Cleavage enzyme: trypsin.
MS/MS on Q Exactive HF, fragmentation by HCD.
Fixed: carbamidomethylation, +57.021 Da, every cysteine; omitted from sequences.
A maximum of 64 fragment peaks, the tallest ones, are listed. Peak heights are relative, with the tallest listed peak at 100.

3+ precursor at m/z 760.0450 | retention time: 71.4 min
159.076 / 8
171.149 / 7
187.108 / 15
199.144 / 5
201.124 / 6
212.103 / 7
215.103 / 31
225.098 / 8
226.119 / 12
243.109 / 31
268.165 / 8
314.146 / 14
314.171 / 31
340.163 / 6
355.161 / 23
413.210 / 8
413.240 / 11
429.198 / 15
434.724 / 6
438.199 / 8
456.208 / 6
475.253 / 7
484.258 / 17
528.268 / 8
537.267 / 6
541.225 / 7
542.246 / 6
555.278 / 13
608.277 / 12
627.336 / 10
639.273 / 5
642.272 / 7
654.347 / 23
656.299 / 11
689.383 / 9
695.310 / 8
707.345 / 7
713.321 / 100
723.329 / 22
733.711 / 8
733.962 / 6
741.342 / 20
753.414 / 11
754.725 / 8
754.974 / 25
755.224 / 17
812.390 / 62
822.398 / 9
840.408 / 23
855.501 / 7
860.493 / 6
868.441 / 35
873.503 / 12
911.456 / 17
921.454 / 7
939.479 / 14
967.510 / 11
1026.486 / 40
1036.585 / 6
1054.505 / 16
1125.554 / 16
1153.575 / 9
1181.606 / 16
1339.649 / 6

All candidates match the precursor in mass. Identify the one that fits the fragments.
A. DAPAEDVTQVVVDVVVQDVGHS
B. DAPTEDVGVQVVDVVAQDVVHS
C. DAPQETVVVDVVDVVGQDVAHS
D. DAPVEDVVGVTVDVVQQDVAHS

Candidate C. Matched b and y ions stand at 11 for A, 1 for B, 17 for C and 5 for D.

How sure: 0.99
Identified fragments: 159.076 [a2] | 171.149 [int(VV-CO)] | 187.108 [int(VD-CO)] | 199.144 [int(VV)] | 201.124 [int(TV)] | 215.103 [int(VD)] | 225.098 [y2-H2O] | 226.119 [int(PQ)] | 243.109 [y2] | 314.146 [y3] | 314.171 [int(VVD)] | 355.161 [int(PQE)] | 413.210 [y4] | 413.240 [int(VVVD)] | 429.198 [int(DVVD)] | 456.208 [int(PQET)] | 541.225 [b5] | 555.278 [int(PQETV)] | 639.273 [y6-NH3] | 642.272 [b6] | 654.347 [int(PQETVV)] | 656.299 [y6] | 695.310 [y7-H2O] | 713.321 [y7] | 723.329 [b7-H2O] | 741.342 [b7] | 812.390 [y8] | 822.398 [b8-H2O] | 840.408 [b8] | 911.456 [y9] | 939.479 [b9] | 1026.486 [y10] | 1054.505 [b10] | 1125.554 [y11] | 1153.575 [b11] | 1339.649 [y13]